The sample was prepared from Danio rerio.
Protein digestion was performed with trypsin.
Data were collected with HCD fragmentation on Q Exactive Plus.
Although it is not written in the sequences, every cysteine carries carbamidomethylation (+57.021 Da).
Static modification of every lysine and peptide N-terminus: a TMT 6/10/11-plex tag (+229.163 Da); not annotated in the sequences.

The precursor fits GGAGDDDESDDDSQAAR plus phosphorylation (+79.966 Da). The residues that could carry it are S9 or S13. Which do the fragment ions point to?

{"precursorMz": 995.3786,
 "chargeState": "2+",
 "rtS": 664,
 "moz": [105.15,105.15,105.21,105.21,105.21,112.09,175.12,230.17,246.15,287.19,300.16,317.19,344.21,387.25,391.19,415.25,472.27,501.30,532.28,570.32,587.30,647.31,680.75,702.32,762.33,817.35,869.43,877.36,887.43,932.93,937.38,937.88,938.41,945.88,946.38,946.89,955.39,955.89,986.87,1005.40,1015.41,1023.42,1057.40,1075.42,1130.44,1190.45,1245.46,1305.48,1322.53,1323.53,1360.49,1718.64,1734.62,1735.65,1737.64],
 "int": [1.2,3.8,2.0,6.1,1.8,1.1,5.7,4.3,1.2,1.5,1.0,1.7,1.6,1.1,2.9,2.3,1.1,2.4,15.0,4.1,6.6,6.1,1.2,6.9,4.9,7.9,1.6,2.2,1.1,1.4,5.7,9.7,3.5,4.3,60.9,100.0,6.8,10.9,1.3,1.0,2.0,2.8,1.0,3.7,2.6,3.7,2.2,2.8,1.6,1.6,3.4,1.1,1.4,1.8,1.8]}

Localized to S9: GGAGDDDES[Phospho]DDDSQAAR. Putting the modification on S9 matches y5 at 532.28, y6 at 647.31 and y7 at 762.33; putting it on S13 does not.

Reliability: 0.99
Fragment matches:
ion	m/z
imm R-NH3	112.09
y1	175.12
tag ion	230.17
y2	246.15
b1	287.19
y3-NH3	300.16
y3	317.19
b2	344.21
a3	387.25
b3	415.25
b4	472.27
y5	532.28
b5	587.30
y6	647.31
b6	702.32
y7	762.33
b7	817.35
y8	877.36
b8	946.38
precursor-NH3²⁺	986.87
b9-H3PO4	1015.41
y10-H3PO4	1075.42
b10-H3PO4	1130.44
y11-H3PO4	1190.45
b11-H3PO4	1245.46
y12-H3PO4	1305.48
b12-H3PO4	1360.49